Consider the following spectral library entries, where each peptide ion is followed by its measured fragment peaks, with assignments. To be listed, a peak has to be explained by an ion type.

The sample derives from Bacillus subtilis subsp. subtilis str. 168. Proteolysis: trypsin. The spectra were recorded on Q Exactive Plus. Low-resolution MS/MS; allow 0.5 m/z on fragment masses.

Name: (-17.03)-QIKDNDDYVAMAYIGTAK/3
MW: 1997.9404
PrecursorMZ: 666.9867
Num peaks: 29
319.2 36 y3
376.2 24 y4
463.3 13 y9++
471.4 10 y5-H2O
488.3 11 b8++
489.4 29 y5
537.6 43 b9++
564.4 13 b10-H2O++ or b5-H2O
573.2 87 b10++
674.2 21 b12++
705.4 7 y7-H2O
723.4 69 y7
755.6 69 b13++
757.3 15 y14-H2O++
803.3 14 b14-H2O++
812.4 90 b7 or b14++
840.8 83 b15++
854.4 58 y8
855.3 12 y8 iso1
907.5 9 y9-H2O
925.5 53 y9
957.4 9 b8-H2O
975.4 68 b8
976.5 11 b8 iso1
1074.5 28 b9
1145.4 100 b10
1146.5 11 b10 iso1
1276.6 12 b11
1510.5 11 b13
Posterior probability: 0.99

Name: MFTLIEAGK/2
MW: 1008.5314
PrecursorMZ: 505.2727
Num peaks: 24
186.1 2 y2-H2O
204.2 5 y2
251.1 34 a2
275.2 12 y3
279.0 34 b2
357.3 43 y7-H2O++
362.1 3 b3-H2O
380.1 11 b3
386.2 5 y4-H2O
404.1 14 y4
517.3 35 y5
518.4 3 y5 iso1
606.3 7 b5
630.3 20 y6
631.4 2 y6 iso1
717.4 4 b6-H2O
731.4 100 y7
732.4 12 y7 iso1
735.4 4 b6
835.4 9 a8
860.5 18 y8-H2O
861.6 4 y8-H2O iso1
878.5 17 y8
879.4 4 y8 iso1
Posterior probability: 0.99